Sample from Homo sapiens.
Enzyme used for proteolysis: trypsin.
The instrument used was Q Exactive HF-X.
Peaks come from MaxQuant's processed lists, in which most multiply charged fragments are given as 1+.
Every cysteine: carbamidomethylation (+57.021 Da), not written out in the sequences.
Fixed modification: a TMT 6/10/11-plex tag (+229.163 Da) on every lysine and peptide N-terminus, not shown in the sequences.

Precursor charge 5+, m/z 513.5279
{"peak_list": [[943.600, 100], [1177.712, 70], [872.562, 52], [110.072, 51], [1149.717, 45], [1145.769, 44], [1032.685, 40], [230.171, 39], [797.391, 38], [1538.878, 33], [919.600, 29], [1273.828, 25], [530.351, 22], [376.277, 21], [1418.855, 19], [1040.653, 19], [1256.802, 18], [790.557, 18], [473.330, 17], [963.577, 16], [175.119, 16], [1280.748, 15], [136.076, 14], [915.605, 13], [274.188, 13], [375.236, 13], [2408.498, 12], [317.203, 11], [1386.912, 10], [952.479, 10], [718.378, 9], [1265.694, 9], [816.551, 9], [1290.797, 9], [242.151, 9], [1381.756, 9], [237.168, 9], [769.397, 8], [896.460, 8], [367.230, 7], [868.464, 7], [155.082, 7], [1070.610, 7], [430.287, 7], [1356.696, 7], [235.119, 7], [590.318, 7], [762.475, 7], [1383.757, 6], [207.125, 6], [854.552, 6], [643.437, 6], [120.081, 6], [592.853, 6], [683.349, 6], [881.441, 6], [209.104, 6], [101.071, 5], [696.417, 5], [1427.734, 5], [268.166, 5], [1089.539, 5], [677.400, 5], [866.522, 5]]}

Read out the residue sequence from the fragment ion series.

A precursor at m/z 513.5279 with charge 5+ means a neutral mass of 2562.603 Da.

For the y series, read from the C-terminus and start from water plus a proton (19.018):
y1 376.277: +357.259 = K(+229.16)
y3 790.557: +414.280 = tentatively G + K(+229.16), order unknown
y4 919.600: +129.043 = E
y5 1032.685: +113.085 = L/I
y6 1145.769: +113.084 = L/I
y7 1273.828: +128.059 = Q
y8 1386.912: +113.084 = L/I
Spacing between the final y ion and MH+: 1176.70 = a stretch of undetermined residues

Here is the b series, read from the N-terminus and starting from a proton (1.007):
b1 317.203: +316.196 = S with the terminal +229.16
b(n) 872.562: +555.359 = a stretch of undetermined residues
b(n) 943.600: +71.038 = A
b(n) 1040.653: +97.053 = P
b(n) 1177.712: +137.059 = H
b(n) 1290.797: +113.085 = L/I
b(n) 1418.855: +128.058 = Q

Together the steps give S{555.359}APHLQLLE{414.280}K, with each open stretch written as its mass. L stands for leucine or isoleucine, which have the same mass.

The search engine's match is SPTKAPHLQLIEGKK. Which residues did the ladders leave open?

The gap of 555.359 is PTK[TMT6plex], calculated 555.358.
The gap of 414.280 is GK[TMT6plex], calculated 414.279.
Peptide mass: 2562.603 Da (calculated).

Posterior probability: 99%
Identified fragments: 101.071 -> imm. Q | 110.072 -> imm. H | 207.125 -> internal-PH-28 | 230.171 -> whole tag | 235.119 -> internal-PH | 242.151 -> internal-LQ | 317.203 -> b1 | 376.277 -> y1 | 530.351 -> internal-TKA | 790.557 -> y3 | 854.552 -> b4-18 | 872.562 -> b4 | 915.605 -> a5 | 919.600 -> y4 | 943.600 -> b5 | 1032.685 -> y5 | 1040.653 -> b6 | 1145.769 -> y6 | 1149.717 -> a7 | 1177.712 -> b7 | 1256.802 -> y7-17 | 1273.828 -> y7 | 1290.797 -> b8 | 1386.912 -> y8 | 1418.855 -> b9